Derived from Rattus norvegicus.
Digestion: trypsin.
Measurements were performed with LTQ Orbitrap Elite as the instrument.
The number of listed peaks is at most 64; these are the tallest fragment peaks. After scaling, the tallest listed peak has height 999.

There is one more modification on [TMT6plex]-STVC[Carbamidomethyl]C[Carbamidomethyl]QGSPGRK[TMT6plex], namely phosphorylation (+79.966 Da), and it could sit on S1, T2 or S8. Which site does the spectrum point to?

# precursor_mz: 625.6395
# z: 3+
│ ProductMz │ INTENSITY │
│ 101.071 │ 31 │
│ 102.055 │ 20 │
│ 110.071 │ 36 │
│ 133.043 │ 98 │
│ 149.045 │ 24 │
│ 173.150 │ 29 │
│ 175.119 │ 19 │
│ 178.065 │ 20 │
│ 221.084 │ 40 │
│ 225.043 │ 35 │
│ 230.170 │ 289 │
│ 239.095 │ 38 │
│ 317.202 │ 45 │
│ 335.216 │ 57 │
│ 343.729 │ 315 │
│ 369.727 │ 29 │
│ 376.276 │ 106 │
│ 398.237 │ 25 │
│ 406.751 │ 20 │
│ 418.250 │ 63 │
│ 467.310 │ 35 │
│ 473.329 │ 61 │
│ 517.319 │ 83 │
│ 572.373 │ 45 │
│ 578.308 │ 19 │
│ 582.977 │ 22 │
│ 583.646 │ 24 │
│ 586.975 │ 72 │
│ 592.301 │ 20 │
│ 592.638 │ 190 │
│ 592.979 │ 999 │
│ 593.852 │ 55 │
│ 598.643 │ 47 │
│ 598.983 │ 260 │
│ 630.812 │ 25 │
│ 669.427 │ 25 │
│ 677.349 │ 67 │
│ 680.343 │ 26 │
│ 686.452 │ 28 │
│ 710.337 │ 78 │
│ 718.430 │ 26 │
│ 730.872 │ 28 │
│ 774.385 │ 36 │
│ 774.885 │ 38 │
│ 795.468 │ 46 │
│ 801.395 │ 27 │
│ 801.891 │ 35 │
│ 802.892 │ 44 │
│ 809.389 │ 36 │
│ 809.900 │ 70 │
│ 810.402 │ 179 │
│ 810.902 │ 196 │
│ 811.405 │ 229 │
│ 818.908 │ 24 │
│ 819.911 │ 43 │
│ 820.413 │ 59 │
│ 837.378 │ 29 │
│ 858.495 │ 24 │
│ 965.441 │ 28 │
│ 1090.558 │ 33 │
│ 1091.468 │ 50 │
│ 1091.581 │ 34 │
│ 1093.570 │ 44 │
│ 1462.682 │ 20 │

The peptide is [TMT6plex]-STVC[Carbamidomethyl]C[Carbamidomethyl]QGS[Phospho]PGRK[TMT6plex], with the modification on S8. Ion evidence (b2 at 418.250, b3 at 517.319 and b4 at 677.349) fits S8, not T2. A modification at S8 accounts for b2 at 418.250, b3 at 517.319 and b4 at 677.349, whereas one at S1 does not.

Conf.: 99%
Matched peaks: 592.979 p-H3PO4³⁺, 343.729 y4²⁺, 230.170 cleaved tag, 376.276 y1, 133.043 Imm-C(cam), 517.319 b3, 677.349 b4, 418.250 b2, 335.216 y4-NH3²⁺, 572.373 y3-NH3, 317.202 b1, 809.389 a5, 101.071 Imm-Q, 837.378 b5, 686.452 y4, 730.872 y11-H3PO4²⁺, 965.441 b6, 680.343 y10-H3PO4²⁺, 669.427 y4-NH3, 630.812 y9-H3PO4²⁺, 406.751 y6-H3PO4²⁺